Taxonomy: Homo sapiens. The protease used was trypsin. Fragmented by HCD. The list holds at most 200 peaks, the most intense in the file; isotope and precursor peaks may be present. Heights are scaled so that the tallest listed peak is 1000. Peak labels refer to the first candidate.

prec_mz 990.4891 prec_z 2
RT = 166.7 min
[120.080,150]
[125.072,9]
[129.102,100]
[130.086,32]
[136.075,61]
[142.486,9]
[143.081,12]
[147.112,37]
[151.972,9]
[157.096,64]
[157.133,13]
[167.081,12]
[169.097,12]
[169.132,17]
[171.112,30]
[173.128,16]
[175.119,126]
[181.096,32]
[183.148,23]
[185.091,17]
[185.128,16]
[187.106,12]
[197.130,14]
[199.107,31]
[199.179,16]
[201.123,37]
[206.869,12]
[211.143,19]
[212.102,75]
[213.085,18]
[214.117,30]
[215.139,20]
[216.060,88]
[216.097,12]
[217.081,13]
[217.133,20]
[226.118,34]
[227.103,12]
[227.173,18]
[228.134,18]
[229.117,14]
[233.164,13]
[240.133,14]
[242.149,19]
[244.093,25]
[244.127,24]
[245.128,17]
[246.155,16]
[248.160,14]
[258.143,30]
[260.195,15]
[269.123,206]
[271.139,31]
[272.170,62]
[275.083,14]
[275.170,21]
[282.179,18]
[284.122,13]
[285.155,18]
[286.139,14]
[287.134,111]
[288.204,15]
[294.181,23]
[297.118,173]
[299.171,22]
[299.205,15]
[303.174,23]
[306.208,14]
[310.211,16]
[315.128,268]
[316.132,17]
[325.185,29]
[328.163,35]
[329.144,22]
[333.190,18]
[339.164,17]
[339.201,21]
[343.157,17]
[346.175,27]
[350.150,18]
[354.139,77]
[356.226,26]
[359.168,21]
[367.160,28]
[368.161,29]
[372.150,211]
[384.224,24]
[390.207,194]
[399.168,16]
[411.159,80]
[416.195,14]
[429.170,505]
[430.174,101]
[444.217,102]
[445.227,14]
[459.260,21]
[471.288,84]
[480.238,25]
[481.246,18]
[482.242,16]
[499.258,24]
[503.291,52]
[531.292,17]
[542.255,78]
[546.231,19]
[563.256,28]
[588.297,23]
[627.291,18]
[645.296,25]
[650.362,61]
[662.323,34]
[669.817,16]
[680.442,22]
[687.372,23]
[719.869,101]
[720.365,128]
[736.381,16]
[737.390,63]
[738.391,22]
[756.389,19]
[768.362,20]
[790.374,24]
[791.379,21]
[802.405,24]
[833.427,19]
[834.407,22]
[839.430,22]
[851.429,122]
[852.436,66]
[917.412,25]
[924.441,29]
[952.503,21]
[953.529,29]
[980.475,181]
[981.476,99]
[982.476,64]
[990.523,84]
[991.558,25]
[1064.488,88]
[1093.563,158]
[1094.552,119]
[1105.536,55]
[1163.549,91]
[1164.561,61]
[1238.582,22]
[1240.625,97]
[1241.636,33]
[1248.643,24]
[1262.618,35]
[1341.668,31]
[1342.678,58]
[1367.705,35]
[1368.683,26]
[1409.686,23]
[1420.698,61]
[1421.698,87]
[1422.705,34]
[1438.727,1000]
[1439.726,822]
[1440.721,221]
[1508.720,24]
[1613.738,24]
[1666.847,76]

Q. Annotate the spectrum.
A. 120.080 F immonium, 129.102 int GV-CO, 157.096 int GV, 171.112 int GL, 175.119 y1, 181.096 int PT-H2O, 183.148 int LP-CO, 199.107 int PT, 211.143 int LP, 214.117 int GVG, 216.060 b2, 216.097 int GSA, 228.134 int GGL, 240.133 int IGS-H2O, 244.093 int EN, 246.155 y2, 258.143 int IGS, 271.139 int GVGG, 287.134 a3, 297.118 b3-H2O, 315.128 b3, 316.132 b3 iso1, 325.185 int GGLP, 328.163 int PTF-H2O, 333.190 y3, 346.175 int PTF, 354.139 b4-H2O, 372.150 b4, 390.207 y4, 411.159 b5-H2O, 429.170 b5, 430.174 b5 iso1, 459.260 int LPTF, 503.291 y5, 542.255 b6, 588.297 int PTFLE, 650.362 y6, 719.869 y13++, 720.365 y7-NH3, 737.390 y7, 738.391 y7 iso1, 833.427 y16++, 834.407 y8-NH3, 851.429 y8, 852.436 y8 iso1, 980.475 y9, 981.476 y9 iso1, 982.476 y9 iso2, 1093.563 y10, 1240.625 y11, 1241.636 y11 iso1, 1341.668 y12, 1421.698 y13-NH3, 1422.705 y13-NH3 iso1, 1438.727 y13, 1439.726 y13 iso1, 1440.721 y13 iso2

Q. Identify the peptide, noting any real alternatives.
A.
- (carb)-DGVGGLPTFLENSFIGSAR: 99%

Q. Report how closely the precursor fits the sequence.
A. The computed m/z is 990.4947; the error is therefore -5.7 ppm.